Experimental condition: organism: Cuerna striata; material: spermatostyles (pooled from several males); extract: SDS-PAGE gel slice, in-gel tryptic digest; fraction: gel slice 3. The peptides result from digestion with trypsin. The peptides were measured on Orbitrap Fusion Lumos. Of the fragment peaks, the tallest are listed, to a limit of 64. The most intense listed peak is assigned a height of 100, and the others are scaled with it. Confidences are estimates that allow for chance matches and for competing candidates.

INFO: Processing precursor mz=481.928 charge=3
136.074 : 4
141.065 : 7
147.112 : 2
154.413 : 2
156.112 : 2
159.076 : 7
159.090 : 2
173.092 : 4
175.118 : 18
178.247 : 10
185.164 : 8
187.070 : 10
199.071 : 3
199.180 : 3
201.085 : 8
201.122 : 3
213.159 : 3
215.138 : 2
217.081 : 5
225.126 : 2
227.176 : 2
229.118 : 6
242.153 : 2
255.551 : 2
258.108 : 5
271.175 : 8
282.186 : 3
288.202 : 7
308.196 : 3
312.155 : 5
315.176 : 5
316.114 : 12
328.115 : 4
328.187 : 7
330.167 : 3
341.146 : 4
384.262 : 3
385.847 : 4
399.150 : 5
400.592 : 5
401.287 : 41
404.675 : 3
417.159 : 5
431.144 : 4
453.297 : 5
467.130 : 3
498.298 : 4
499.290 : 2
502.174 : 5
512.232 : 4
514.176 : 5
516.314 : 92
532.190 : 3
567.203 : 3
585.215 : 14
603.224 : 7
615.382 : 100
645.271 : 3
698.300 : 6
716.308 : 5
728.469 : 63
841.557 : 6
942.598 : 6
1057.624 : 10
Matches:
- ADAEDTLLVDLLR - 0.99
Modified residues: none
Molecular formula: C62H106N16O23
Intensity explained: 84%
Bonds covered: 11 of 12
Order taken from the database: A1-D2
Peak identities:
mz,ion
175.12,y1
288.20,y2
401.29,y3
516.31,y4
615.38,y5
308.20,y5(2+)
728.47,y6
841.56,y7
942.60,y8
1057.62,y9
187.07,b2
258.11,b3
502.17,b5
603.22,b6
716.31,b7
271.18,y2-NH3
384.26,y3-NH3
498.30,y4-H2O
499.29,y4-NH3
585.22,b6-H2O
698.30,b7-H2O
159.08,a2
173.09,internal AE-CO
185.16,internal LV-CO
199.07,internal DT-H2O
199.18,internal LL-CO
201.09,internal AE
201.12,internal DL-CO
213.16,internal LV
215.14,internal TL
217.08,internal DT
227.18,internal LL
229.12,internal DL
312.16,internal DTL-H2O
316.11,internal DAE
328.19,internal LVD
330.17,internal DTL
417.16,internal AEDT
431.14,internal DAED